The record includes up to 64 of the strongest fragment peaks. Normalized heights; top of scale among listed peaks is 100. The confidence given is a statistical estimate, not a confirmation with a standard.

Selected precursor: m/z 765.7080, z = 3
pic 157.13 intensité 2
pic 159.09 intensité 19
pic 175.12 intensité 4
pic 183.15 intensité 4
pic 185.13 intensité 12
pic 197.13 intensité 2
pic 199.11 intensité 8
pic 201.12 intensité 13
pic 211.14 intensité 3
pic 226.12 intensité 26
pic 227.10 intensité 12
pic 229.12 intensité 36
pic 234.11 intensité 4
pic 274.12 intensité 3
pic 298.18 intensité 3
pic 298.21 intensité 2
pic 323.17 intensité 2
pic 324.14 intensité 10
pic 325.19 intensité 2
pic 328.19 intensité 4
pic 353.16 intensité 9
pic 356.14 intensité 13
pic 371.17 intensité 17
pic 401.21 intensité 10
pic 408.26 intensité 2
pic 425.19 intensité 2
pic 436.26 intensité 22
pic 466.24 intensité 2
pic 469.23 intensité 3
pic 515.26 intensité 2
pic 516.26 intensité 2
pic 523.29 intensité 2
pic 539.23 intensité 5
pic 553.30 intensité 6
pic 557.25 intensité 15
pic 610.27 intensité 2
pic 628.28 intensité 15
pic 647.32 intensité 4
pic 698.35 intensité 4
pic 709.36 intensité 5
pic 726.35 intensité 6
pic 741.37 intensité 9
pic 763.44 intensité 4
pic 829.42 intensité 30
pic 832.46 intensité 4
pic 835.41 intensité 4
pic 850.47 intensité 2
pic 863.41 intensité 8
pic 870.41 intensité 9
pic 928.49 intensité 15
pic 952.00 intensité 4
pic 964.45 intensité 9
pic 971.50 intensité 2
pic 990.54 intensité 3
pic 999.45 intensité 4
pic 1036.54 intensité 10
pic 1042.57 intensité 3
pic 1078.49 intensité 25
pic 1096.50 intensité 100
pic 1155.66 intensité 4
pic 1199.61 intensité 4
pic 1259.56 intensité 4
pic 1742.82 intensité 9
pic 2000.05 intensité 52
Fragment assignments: y2 +TN (234.11), y3 +H (371.17), y4 +W (557.25), y5 +A (628.28), y6 +L (741.37), y7 +E (870.41), y8 +E (999.45), y9 +P (1096.50), y10 +Y (1259.56), y14 (1742.82), b2 +VE (229.12), b3 +V (328.19), b5 +PQ (553.30), b7 +PL (763.44), b8 +S (850.47), b9 +W (1036.54), b10 +Y (1199.61), y3-18 (353.16), y4-18 (539.23), y5-18 (610.27), y9-18 (1078.49), y14-17(2+) (863.41), b8-18 (832.46), a2 (201.12), internal LA-28 (157.13), internal PL-28 (183.15), internal LA (185.13), internal VP (197.13), internal PE-28 (199.11), internal PL (211.14), internal PQ (226.12), internal PE (227.10), internal SW (274.12), internal PLS (298.18), internal PQP (323.17), internal WH (324.14), internal VPQ (325.19), internal PEE (356.14), internal WHT (425.19), internal PQPL (436.26), internal PEEL (469.23), internal PQPLS (523.29), internal PLSWY (647.32), internal PQPLSW (709.36), internal PEELAW (726.35), imm. W (159.09)
Best candidate: VEVPQPLSWYPEELAWHTN
P(correct): 0.99
Mods: none
Elemental formula: C108H151N25O31
Theoretical neutral mass: 2294.1008 Da
Precursor error: +0.6 ppm
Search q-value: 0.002
Source protein: RNA cytosine C(5)-methyltransferase NSUN2 (Nsun2, Q1HFZ0)
Protein's organism: Mus musculus
Precursor neutral mass: 2294.102 Da
Specificity: one end was not made by the enzyme
Residues the ladder does not order: V1-E2, P4-Q5, P6-L7, T18-N19

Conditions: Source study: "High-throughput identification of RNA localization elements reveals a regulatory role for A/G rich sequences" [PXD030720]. The analysed material came from Mus musculus. Recorded for this sample: material: RNA pull-down eluate from differentiated neuronal cell lysate; extract: desthiobiotinylated RNA affinity purification. Cleavage enzyme: trypsin. The instrument in this experiment was Q Exactive HF. Where isotope peaks gave a fragment's charge, it was converted to its singly charged m/z.